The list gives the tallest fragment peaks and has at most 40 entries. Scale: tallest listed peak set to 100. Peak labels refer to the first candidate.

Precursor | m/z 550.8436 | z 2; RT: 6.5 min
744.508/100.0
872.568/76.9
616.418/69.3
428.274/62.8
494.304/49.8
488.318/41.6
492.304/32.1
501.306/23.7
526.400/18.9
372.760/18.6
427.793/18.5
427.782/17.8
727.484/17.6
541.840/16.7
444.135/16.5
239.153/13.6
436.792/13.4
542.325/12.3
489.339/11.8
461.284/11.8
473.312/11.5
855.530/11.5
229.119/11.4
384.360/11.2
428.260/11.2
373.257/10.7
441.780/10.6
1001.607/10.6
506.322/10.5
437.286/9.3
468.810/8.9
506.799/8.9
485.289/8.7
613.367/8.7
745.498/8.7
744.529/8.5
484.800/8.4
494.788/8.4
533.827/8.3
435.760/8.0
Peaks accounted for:
mz,ion
488.32,y4
616.42,y5
744.51,y6
372.76,y6 2+
872.57,y7
436.79,y7 2+
1001.61,y8
501.31,y8 2+
229.12,b2
613.37,b5
441.78,b7 2+
485.29,b8 2+
727.48,y6-NH3
855.53,y7-NH3
427.78,y7-H2O 2+
428.27,y7-NH3 2+
492.30,y8-H2O 2+
541.84,parent-H2O 2+
542.33,parent-NH3 2+
ID: VEQKKIRSL, high, 99%
Molecular formula: C48H89N15O14; Mass error: +1.2 ppm; Cleavages seen: 7 of 8; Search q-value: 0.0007; Order not shown by the fragments: I6-R7

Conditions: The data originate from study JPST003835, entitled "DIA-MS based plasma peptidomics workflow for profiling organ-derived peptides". The analysed material came from Mus musculus. Sample conditions: material: liver; extract: endogenous peptide extract. Enzyme: none (no digestion step). What were the spectra measured on? timsTOF HT.